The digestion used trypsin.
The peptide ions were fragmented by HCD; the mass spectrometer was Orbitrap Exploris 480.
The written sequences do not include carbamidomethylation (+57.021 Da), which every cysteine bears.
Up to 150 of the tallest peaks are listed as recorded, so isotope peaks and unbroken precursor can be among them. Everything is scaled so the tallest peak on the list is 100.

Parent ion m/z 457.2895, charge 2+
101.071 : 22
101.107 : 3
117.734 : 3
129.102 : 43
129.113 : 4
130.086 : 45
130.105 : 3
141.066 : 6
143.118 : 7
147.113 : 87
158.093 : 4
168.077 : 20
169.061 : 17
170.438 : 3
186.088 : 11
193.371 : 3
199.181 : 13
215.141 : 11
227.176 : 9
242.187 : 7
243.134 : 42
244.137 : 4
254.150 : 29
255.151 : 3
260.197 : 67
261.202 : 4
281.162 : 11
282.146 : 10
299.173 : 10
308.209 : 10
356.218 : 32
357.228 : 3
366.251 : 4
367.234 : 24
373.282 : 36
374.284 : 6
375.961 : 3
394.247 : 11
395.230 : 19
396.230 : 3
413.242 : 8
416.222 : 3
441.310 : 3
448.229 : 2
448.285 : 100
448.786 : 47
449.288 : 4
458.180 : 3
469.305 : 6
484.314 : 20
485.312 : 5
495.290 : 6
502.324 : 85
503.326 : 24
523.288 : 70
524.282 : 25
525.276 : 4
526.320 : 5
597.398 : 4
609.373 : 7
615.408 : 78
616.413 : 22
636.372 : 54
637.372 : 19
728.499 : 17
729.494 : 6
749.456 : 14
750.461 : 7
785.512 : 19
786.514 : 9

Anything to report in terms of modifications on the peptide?
No reportable modification.

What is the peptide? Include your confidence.
1) QGIIEILK (99%)

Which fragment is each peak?
precursor-H2O++	448.29
y1+	147.11
y4+	502.32
y5+	615.41
b5-H2O+	523.29
y2+	260.20
b6-H2O+	636.37
precursor-H2O++ isotope	448.79
y1-NH3+	130.09
y1-H2O+	129.10
internal-IE	243.13
y3+	373.28
internal-IIE	356.22
y4+ isotope	503.33
y5+ isotope	616.41
a1+	101.07
y4-H2O+	484.31
b2-H2O+	168.08
b6-H2O+ isotope	637.37
b4-NH3+	395.23
y7+	785.51
b2-NH3+	169.06
y6+	728.50
b7-H2O+	749.46
internal-II-CO	199.18
b3-H2O+	281.16
b2+	186.09
b4-H2O+	394.25
internal-IE-CO	215.14
y5++	308.21
b3+	299.17
b3-NH3+	282.15
internal-II	227.18
y7+ isotope	786.51
internal-GIIE	413.24
y2-H2O+	242.19
b7-H2O+ isotope	750.46
y3+ isotope	374.28
internal-IIEI	469.31
a2+	158.09
y5-H2O+	597.40
internal-IE isotope	244.14
y2+ isotope	261.20
precursor-H2O++ 2nd isotope	449.29
b4-NH3+ isotope	396.23
imm K	101.11
y1-H2O+ isotope	130.11

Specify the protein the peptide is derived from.
Leucine-rich PPR motif-containing protein, mitochondrial (LRPPRC, P42704), residues 456 to 463 (shared; other genes: 1).

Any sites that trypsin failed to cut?
No.

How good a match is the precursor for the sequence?
That is an error of 0.0 ppm, since the calculated m/z is 457.2895.